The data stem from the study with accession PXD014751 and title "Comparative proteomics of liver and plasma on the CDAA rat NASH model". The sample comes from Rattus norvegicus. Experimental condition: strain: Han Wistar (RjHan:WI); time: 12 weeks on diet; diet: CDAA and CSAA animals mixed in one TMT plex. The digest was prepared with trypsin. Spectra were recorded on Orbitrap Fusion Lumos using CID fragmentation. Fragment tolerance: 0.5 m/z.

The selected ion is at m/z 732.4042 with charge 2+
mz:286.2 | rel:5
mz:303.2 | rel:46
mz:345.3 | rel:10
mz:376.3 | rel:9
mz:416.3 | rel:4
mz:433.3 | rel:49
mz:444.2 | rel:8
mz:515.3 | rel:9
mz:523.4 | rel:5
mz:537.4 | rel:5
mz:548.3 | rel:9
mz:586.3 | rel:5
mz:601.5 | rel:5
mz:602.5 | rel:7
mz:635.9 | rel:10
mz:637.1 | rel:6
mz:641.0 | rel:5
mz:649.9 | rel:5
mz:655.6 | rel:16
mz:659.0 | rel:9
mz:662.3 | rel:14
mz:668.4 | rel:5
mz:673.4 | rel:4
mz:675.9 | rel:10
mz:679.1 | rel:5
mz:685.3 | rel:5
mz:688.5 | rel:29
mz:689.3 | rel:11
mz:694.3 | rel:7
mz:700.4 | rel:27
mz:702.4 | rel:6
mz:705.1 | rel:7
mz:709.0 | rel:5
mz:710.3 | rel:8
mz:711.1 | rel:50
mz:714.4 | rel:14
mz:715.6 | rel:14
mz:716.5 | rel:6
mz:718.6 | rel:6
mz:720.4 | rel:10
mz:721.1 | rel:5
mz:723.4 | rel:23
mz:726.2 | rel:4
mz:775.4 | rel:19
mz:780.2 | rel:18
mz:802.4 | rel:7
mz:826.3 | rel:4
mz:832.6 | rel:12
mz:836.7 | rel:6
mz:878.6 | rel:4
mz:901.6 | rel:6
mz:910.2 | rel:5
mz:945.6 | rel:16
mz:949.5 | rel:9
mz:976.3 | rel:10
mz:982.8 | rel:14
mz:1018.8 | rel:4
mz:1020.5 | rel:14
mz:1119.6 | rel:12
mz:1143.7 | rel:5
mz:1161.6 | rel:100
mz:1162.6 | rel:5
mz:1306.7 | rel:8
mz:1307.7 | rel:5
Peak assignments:
m/z 303.2: y(2)+
m/z 689.3: y(6)+
m/z 802.4: y(7)+
m/z 949.5: y(8)+
m/z 1020.5: y(9)+
m/z 1119.6: y(10)+
m/z 345.3: b(1)+
m/z 444.2: b(2)+
m/z 515.3: b(3)+
m/z 662.3: b(4)+
m/z 775.4: b(5)+
m/z 832.6: b(6)+
m/z 945.6: b(7)+
m/z 1161.6: b(9)+
m/z 286.2: y(2)-NH3+
m/z 1143.7: b(9)-H2O+
m/z 416.3: a(2)+
m/z 723.4: parent-H2O++
m/z 1162.6: b(9)+ 13C
Match: (+229.16)-DVAFLGITDQR (prob. 99%)
Monoisotopic mass: 1462.7983 Da
Neutral mass: 1462.794 Da
Stretches of unproven order: T8-D9, Q10-R11